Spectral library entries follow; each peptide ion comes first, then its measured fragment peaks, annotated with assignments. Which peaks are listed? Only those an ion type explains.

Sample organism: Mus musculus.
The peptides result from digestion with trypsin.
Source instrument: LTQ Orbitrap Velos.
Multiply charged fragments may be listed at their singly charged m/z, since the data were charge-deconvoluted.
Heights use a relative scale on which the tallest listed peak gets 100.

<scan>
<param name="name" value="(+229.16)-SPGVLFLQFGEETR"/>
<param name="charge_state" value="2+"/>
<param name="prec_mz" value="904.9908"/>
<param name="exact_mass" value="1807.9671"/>
<peak_list>
  <p mz="230.170" intensity="100" ann="whole tag"/>
  <p mz="1492.780" intensity="100" ann="y13"/>
  <p mz="317.203" intensity="75" ann="b1"/>
  <p mz="289.208" intensity="56" ann="a1"/>
  <p mz="1808.977" intensity="50" ann="p"/>
  <p mz="276.167" intensity="36" ann="y2"/>
  <p mz="683.430" intensity="34" ann="b5"/>
  <p mz="570.347" intensity="31" ann="b4"/>
  <p mz="1239.637" intensity="30" ann="y10"/>
  <p mz="830.498" intensity="30" ann="b6"/>
  <p mz="1126.552" intensity="28" ann="y9"/>
  <p mz="175.119" intensity="25" ann="y1"/>
  <p mz="254.150" intensity="23" ann="int. PGV"/>
  <p mz="979.488" intensity="22" ann="y8"/>
  <p mz="120.081" intensity="21" ann="imm F"/>
  <p mz="542.350" intensity="20" ann="a4"/>
  <p mz="155.082" intensity="16" ann="int. PG"/>
  <p mz="471.279" intensity="15" ann="b3"/>
  <p mz="943.583" intensity="14" ann="b7"/>
  <p mz="1395.729" intensity="14" ann="y12"/>
  <p mz="866.404" intensity="13" ann="y7"/>
  <p mz="738.343" intensity="12" ann="y6"/>
  <p mz="367.235" intensity="12" ann="int. PGVL"/>
  <p mz="1071.644" intensity="11" ann="b8"/>
  <p mz="405.211" intensity="11" ann="y3"/>
  <p mz="514.302" intensity="11" ann="int. PGVLF"/>
  <p mz="259.141" intensity="9" ann="y2-NH3"/>
  <p mz="591.278" intensity="9" ann="y5"/>
  <p mz="158.093" intensity="8" ann="y1-NH3"/>
  <p mz="261.160" intensity="7" ann="int. LF"/>
  <p mz="187.072" intensity="6" ann="int. GE"/>
  <p mz="112.087" intensity="6" ann="imm R-NH3"/>
  <p mz="1475.767" intensity="5" ann="y13-NH3"/>
  <p mz="389.218" intensity="5" ann="int. FLQ"/>
  <p mz="1338.700" intensity="5" ann="y11"/>
  <p mz="627.386" intensity="5" ann="int. PGVLFL"/>
  <p mz="233.165" intensity="4" ann="int. LF-CO"/>
  <p mz="242.150" intensity="4" ann="int. LQ"/>
  <p mz="655.437" intensity="3" ann="a5"/>
  <p mz="101.071" intensity="3" ann="imm Q"/>
  <p mz="802.504" intensity="3" ann="a6"/>
  <p mz="721.317" intensity="3" ann="y6-NH3"/>
  <p mz="1533.811" intensity="3" ann="b12"/>
  <p mz="849.378" intensity="2" ann="y7-NH3"/>
  <p mz="102.055" intensity="2" ann="imm E"/>
  <p mz="334.137" intensity="2" ann="int. FGE"/>
  <p mz="915.591" intensity="2" ann="a7"/>
  <p mz="574.250" intensity="2" ann="y5-NH3"/>
  <p mz="463.183" intensity="2" ann="int. FGEE"/>
  <p mz="387.200" intensity="2" ann="y3-H2O"/>
  <p mz="1109.533" intensity="2" ann="y9-NH3"/>
  <p mz="1043.654" intensity="1" ann="a8"/>
  <p mz="443.283" intensity="1" ann="a3"/>
  <p mz="159.077" intensity="1" ann="int. GE-CO"/>
  <p mz="895.982" intensity="1" ann="p-H2O++"/>
  <p mz="502.301" intensity="1" ann="int. LFLQ"/>
</peak_list>
</scan>
Confidence: 99%

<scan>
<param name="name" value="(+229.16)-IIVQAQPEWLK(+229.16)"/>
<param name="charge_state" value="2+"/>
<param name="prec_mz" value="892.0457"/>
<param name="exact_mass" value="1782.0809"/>
<peak_list>
  <p mz="230.171" intensity="100" ann="whole tag"/>
  <p mz="456.341" intensity="86" ann="b2"/>
  <p mz="343.256" intensity="74" ann="b1"/>
  <p mz="901.544" intensity="70" ann="y5"/>
  <p mz="882.565" intensity="67" ann="b6"/>
  <p mz="683.468" intensity="60" ann="b4"/>
  <p mz="555.413" intensity="46" ann="b3"/>
  <p mz="376.279" intensity="44" ann="y1"/>
  <p mz="754.510" intensity="32" ann="b5"/>
  <p mz="315.260" intensity="30" ann="a1"/>
  <p mz="489.362" intensity="27" ann="y2"/>
  <p mz="675.451" intensity="18" ann="y3"/>
  <p mz="1327.741" intensity="15" ann="y9"/>
  <p mz="1108.665" intensity="11" ann="b8"/>
</peak_list>
</scan>
Confidence: 99%